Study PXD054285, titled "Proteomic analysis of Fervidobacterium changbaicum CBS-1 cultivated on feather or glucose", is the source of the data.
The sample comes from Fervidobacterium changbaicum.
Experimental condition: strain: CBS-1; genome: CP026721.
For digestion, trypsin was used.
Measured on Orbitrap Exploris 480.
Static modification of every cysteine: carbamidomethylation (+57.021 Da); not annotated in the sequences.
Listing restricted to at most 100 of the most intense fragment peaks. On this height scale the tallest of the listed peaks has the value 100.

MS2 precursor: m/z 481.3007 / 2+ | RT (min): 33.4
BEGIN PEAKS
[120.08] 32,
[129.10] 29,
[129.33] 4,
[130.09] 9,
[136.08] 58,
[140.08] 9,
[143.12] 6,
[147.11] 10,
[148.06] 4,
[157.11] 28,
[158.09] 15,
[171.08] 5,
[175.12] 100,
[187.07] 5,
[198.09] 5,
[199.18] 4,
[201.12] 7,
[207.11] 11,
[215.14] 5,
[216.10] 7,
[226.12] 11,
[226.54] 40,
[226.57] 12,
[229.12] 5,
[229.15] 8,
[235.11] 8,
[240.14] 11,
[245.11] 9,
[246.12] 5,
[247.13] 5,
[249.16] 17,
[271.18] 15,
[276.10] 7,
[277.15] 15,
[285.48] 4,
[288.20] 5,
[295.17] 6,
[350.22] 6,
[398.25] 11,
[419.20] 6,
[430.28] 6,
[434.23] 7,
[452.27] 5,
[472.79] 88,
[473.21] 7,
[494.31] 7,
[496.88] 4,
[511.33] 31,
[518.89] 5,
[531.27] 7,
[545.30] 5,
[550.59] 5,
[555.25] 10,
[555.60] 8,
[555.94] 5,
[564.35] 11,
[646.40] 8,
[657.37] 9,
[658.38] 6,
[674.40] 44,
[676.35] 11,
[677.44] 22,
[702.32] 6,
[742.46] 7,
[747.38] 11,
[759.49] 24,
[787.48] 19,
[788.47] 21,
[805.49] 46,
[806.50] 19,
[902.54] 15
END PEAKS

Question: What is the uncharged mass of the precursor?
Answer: By the relation M = (m/z − 1.00728) × 2, M is 960.587 Da.

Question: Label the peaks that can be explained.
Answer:
175.12 → y1 +R
288.20 → y2 +L
564.35 → y4 +IY
677.44 → y5 +I
805.49 → y6 +Q
398.25 → b3 +RQI
511.33 → b4 +I
674.40 → b5 +Y
787.48 → b6 +L
157.11 → y1-H2O
158.09 → y1-NH3
271.18 → y2-NH3
434.23 → y3-NH3
788.47 → y6-NH3
494.31 → b4-NH3
657.37 → b5-NH3
646.40 → a5
759.49 → a6
472.79 → precursor-NH3^2
249.16 → internal IY-CO
277.15 → internal IY
136.08 → Y immonium

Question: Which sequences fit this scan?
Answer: RQIIYLR, probability 99%